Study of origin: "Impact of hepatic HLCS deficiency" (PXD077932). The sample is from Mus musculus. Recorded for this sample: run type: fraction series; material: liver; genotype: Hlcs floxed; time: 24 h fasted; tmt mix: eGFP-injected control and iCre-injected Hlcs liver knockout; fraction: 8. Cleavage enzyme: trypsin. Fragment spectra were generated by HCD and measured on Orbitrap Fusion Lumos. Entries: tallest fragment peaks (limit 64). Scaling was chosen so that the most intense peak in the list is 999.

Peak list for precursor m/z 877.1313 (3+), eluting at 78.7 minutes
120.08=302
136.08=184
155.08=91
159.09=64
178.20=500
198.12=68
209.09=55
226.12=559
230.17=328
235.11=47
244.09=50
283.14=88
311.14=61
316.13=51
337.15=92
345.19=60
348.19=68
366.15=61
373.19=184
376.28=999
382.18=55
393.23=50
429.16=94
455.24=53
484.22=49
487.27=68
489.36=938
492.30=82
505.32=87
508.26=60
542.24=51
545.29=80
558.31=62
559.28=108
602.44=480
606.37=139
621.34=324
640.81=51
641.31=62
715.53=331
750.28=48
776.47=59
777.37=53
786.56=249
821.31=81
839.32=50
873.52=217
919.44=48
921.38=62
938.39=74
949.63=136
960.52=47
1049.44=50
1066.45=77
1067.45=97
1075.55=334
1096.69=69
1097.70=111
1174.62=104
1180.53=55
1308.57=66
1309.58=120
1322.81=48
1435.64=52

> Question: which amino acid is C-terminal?
Residue: lysine (K).

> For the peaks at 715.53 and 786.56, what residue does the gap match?
Spacing 71.03 -> alanine (A), residue mass 71.04.

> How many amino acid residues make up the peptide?
The peptide has 22 residues.

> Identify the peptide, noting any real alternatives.
TADGEFM(ox)AVGAIEPQFYALLLK(tmt)
Confidence: firm, 99%

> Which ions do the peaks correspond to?
120.08 [F immonium], 136.08 [Y immonium], 155.08 [b2-H2O], 198.12 [internal PQ-CO], 226.12 [internal PQ], 230.17 [intact tag], 235.11 [internal YA], 244.09 [internal ADG], 283.14 [internal FY-CO], 311.14 [internal FY], 348.19 [internal YAL], 366.15 [internal FM(ox)A], 373.19 [internal PQF], 376.28 [y1], 382.18 [internal FYA], 489.36 [y2], 602.44 [y3], 715.53 [y4], 750.28 [b7-H2O], 786.56 [y5], 821.31 [b8-H2O], 839.32 [b8], 938.39 [b9], 949.63 [y6], 1066.45 [b11], 1067.45 [b11 isotope], 1096.69 [y7], 1308.57 [b13]

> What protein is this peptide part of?
Alpha-methylacyl-CoA racemase (Amacr, O09174), residues 224 to 245.

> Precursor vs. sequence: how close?
Theory gives m/z 877.1310; the error is then +0.3 ppm.

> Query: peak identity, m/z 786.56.
Peak at m/z 786.56, assigned y5: the last 5 residues (ALLLK), charge 1+.